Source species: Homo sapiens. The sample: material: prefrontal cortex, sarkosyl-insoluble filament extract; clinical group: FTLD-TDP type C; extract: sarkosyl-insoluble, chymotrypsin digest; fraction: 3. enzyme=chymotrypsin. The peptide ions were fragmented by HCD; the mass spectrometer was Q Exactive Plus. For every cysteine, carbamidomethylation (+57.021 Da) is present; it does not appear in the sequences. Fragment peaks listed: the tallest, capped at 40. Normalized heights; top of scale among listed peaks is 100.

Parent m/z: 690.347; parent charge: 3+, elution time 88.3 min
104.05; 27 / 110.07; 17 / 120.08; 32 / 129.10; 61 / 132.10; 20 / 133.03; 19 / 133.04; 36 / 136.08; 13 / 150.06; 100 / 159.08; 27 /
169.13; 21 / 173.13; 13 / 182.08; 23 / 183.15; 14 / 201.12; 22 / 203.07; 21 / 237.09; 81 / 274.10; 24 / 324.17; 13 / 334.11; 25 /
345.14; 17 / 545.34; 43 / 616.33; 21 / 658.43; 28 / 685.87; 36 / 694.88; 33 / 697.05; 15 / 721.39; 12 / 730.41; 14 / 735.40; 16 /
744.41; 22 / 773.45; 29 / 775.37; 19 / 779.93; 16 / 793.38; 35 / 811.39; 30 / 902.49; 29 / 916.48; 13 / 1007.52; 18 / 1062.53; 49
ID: VSHLDGTTPVCEDIGRSLL
Reliability: 0.90
Competing matches: -
Mods: only the fixed ones
Formula: C87H145N25O31S
Matched intensity: 34%
Cleavages seen: 8 of 18
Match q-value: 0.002
Observed mass: 2068.019 Da
Order not fixed by the main ion series: V1-H3, L4-T8, P9-V10, G15-L18
Assigned peaks:
110.07 Imm-H
132.10 y1
133.04 Imm-C(cam)
274.10 int. DGT
324.17 b3
545.34 y5
658.43 y6
773.45 y7
793.38 b8-H2O
811.39 b8
902.49 y8
1007.52 b10
1062.53 y9